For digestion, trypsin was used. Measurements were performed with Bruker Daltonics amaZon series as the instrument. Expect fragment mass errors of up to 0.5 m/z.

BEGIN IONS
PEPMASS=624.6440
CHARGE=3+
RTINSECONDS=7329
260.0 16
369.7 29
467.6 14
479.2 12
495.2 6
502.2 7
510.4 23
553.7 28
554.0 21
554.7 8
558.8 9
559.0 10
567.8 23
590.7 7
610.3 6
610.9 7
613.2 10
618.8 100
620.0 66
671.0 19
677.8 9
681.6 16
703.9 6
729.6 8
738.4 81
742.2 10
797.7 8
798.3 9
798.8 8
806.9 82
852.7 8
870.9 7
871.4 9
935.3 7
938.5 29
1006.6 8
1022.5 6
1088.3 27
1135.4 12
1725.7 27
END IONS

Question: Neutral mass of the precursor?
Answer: Subtract 1.00728 from the m/z and multiply the result by 3: 1870.910 Da.

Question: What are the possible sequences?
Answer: MKEEDWDSIIDIHLK (prob. 0.99)

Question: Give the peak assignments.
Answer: 260.0 -> b2 or y2; 369.7 -> y6++; 467.6 -> b7++; 495.2 -> y12+++; 502.2 -> b8-H2O++; 510.4 -> y4; 558.8 -> b9-H2O++; 567.8 -> b9++; 618.8 -> precursor-H2O+++; 677.8 -> y11++; 681.6 -> b11++; 738.4 -> y6; 742.2 -> y12++; 797.7 -> b13-H2O++ or y13-H2O++; 806.9 -> y13++ or b13++; 871.4 -> y14++; 938.5 -> y8; 1725.7 -> b14

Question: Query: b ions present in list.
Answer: b7, b9, b11 and b14.